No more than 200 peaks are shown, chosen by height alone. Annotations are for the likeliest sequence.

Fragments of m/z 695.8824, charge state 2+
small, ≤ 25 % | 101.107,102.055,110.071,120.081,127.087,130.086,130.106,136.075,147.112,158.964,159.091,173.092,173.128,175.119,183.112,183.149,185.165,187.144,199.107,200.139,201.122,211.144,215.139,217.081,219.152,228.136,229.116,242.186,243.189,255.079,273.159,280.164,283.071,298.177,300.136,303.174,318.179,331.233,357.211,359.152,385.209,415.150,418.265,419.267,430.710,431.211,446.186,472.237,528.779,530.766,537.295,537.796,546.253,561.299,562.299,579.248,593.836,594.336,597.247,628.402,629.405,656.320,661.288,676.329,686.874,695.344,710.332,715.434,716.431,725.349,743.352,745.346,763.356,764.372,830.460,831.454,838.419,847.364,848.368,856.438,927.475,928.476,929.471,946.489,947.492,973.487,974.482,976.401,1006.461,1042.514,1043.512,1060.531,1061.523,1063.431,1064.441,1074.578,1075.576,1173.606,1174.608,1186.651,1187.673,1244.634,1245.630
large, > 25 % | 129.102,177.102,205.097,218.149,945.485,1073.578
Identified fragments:
mz,ion
147.11,y(1) +K
218.15,y(2) +A
331.23,y(3) +I
418.27,y(4) +S
628.40,y(6) +PI
715.43,y(7) +S
830.46,y(8) +D
945.49,y(9) +D
1073.58,y(10) +K
537.30,y(10)++
1186.65,y(11) +L
593.84,y(11)++
205.10,b(2) +GF
318.18,b(3) +L
561.30,b(5) +KD
676.33,b(6) +D
763.36,b(7) +S
430.71,b(8)++ +P
973.49,b(9) +I
1060.53,b(10) +S
530.77,b(10)++
1173.61,b(11) +I
1244.63,b(12) +A
129.10,y(1)-H2O
130.09,y(1)-NH3
200.14,y(2)-H2O
201.12,y(2)-NH3
927.48,y(9)-H2O
528.78,y(10)-NH3++
745.35,b(7)-H2O
1042.51,b(10)-H2O
177.10,a(2)
686.87,precursor-H2O++
183.15,int. PI-CO
211.14,int. PI
242.19,int. LK
280.16,int. SPI-H2O
298.18,int. SPI
357.21,int. LKD
359.15,int. KDD
385.21,int. SPIS
446.19,int. KDDS
472.24,int. LKDD
101.11,immonium K
120.08,immonium F
130.11,y(1)-H2O M+1
219.15,y(2) M+1
243.19,int. LK M+1
419.27,y(4) M+1
431.21,b(8)++ M+1
537.80,y(10)++ M+1
562.30,b(5) M+1
594.34,y(11)++ M+1
629.41,y(6) M+1
716.43,y(7) M+1
928.48,y(9)-H2O M+1
929.47,y(9)-H2O M+2
946.49,y(9) M+1
947.49,y(9) M+2
974.48,b(9) M+1
1043.51,b(10)-H2O M+1
1074.58,y(10) M+1
1075.58,y(10) M+2
1174.61,b(11) M+1
1245.63,b(12) M+1
ID: GFLKDDSPISIAK
P(correct): 99%
Mods: none
Elemental formula: C63H103N15O20
Intensity explained: 81%
Protein match: ADP-ribosylation factor guanine nucleotide-exchange factor SEC7 (SEC7, P11075)
Protein positions: 853-865
Precursor neutral mass: 1389.750 Da

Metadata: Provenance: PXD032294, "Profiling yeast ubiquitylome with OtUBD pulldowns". Origin (species): Saccharomyces cerevisiae. Sample conditions: material: whole cell lysate, affinity pulldown eluate; medium: YPD; time: mid-exponential phase. The proteins had been digested by trypsin. The experiment used Q Exactive as its mass spectrometer.